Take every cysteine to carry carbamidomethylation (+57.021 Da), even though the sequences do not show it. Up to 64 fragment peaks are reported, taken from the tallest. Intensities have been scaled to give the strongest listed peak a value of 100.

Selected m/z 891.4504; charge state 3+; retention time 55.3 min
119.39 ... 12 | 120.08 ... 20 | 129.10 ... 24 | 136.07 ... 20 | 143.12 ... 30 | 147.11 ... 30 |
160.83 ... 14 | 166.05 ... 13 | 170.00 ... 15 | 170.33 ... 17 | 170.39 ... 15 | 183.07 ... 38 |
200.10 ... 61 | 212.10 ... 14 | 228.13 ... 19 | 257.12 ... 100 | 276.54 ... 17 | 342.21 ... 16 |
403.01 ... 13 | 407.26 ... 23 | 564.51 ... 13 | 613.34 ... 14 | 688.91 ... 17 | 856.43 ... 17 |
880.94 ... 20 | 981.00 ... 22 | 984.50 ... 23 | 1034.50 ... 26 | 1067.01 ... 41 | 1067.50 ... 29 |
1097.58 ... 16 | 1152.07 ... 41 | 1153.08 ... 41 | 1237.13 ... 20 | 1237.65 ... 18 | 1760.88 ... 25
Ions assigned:
immonium F: 120.08
y1-H2O: 129.10
immonium Y: 136.07
y1: 147.11
b2-NH3: 183.07
b2: 200.10
int GIG: 228.13
b3: 257.12
y3: 407.26
y10^2+: 613.34
y14^2+: 880.94
y16^2+: 981.00
y8: 984.50
y18^2+: 1067.01
y9: 1097.58
y20^2+: 1152.07
y22^2+: 1237.13
y14: 1760.88
Peptide candidates:
1) AQGIGIGDSIYEQDKIEFATEFLK, 0.90
Mods: none
Formula: C121H186N28O40
Calculated mass: 2671.3381 Da
Intensity explained: 62%
Neutral mass: 2671.329 Da

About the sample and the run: Proteolysis: trypsin. Acquisition details: instrument Orbitrap Exploris 480, fragmentation HCD.